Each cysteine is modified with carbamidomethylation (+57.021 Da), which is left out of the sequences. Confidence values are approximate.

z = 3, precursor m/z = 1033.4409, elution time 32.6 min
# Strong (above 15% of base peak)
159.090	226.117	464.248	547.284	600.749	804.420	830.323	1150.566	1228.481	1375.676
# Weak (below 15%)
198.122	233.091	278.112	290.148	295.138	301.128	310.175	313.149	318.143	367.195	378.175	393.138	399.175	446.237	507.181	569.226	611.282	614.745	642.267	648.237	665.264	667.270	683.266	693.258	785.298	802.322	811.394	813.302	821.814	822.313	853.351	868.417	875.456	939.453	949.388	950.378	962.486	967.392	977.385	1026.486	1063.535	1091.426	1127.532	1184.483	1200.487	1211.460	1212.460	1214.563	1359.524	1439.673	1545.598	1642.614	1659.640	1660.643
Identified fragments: y2+ at 310.175 | y3+ at 367.195 | y4+ at 464.248 | y5+ at 611.282 | y7+ at 811.394 | y8+ at 868.417 | y9+ at 939.453 | y10+ at 1026.486 | y11+ at 1127.532 | y12+ at 1214.563 | y14+ at 1439.673 | b2+ at 278.112 | b3+ at 393.138 | b4+ at 507.181 | b5+ at 693.258 | b6+ at 830.323 | b7+ at 977.385 | b8+ at 1091.426 | b9+ at 1228.481 | b9++ at 614.745 | b10+ at 1359.524 | b11+ at 1545.598 | b12+ at 1659.640 | y4-H2O+ at 446.237 | y5-CH4SO+ at 547.284 | y8-CH4SO+ at 804.420 | y9-CH4SO+ at 875.456 | y10-CH4SO+ at 962.486 | y11-CH4SO+ at 1063.535 | y12-CH4SO+ at 1150.566 | y14-CH4SO+ at 1375.676 | b9-NH3+ at 1211.460 | b12-NH3+ at 1642.614 | b12-NH3++ at 821.814 | a5+ at 665.264 | a6+ at 802.322 | a7+ at 949.388 | a9+ at 1200.487 | internal PQ-CO at 198.122 | internal PQ at 226.117 | internal PQS-H2O at 295.138 | internal NW at 301.128 | internal PQS at 313.149 | internal PGY at 318.143 | internal HFN at 399.175 | internal NHMW at 569.226 | immonium W at 159.090 | b12-NH3++ M+1 at 822.313 | b9-NH3+ M+1 at 1212.460 | b12+ M+1 at 1660.643
Matches:
1. YNDNWHFNHMWNPQSTSAGSIM[+15.9949]PGYK, 0.99
Bond coverage: 21 of 25
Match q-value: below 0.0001
Source protein: cytochrome-c oxidase (Fjoh_2537, A5FGW0)
Taxon: Flavobacterium johnsoniae
Precursor neutral mass: 3097.301 Da
Order taken from the database: Y1-N2, P13-Q14, S20-I21, Y25-K26

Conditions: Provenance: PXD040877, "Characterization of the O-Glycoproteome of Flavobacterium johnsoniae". Sample: Flavobacterium johnsoniae UW101. Sample conditions: strain: UW101; material: soluble fraction; extract: SDS-PAGE gel bands, trypsin digest. The protein sample was treated with trypsin for digestion. Measured on Orbitrap Fusion Lumos.